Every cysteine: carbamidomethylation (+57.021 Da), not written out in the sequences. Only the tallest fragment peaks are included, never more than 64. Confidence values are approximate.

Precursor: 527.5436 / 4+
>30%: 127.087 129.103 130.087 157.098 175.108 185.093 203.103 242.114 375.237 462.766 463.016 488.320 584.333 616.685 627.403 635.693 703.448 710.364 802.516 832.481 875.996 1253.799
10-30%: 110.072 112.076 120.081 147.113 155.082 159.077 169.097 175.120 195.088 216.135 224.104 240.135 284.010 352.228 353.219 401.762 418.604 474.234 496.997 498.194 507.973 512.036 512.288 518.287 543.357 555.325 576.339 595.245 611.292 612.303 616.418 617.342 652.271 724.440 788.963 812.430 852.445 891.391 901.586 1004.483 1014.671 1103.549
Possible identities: {"TTGPSSEGHPAALVVSKLSLR": 0.99}
Intensity explained: 69%
Bonds covered: 16 of 20
Neutral mass: 2106.145 Da
Annotation:
y6: 703.45
a2: 175.11
y12++: 627.40
y19+++: 635.69
y4: 488.32
y7: 802.52
b2: 203.10
y18+++: 616.69
y17++: 876.00
y12: 1253.80
y17+++: 584.33
y18++++: 462.77
internal GP-CO: 127.09
b2-H2O: 185.09
y3: 375.24
y18++++ iso1: 463.02
y16++: 832.48
b3-H2O: 242.11
y8: 901.59
y5: 616.42
y16+++: 555.33
y14++: 724.44
y6++: 352.23
y12+++: 418.60
internal GP: 155.08
y7++: 401.76
internal PAA: 240.14
imm. H: 110.07
y15++: 788.96
internal PAAL: 353.22
internal SK: 216.14
internal TG: 159.08
y1: 175.12
internal PA: 169.10
internal PSSEGH: 595.25
y10++: 543.36
internal GH: 195.09
y9: 1014.67

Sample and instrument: Organism(s): Homo sapiens. Proteolysis was carried out with trypsin. Dissociation method: HCD.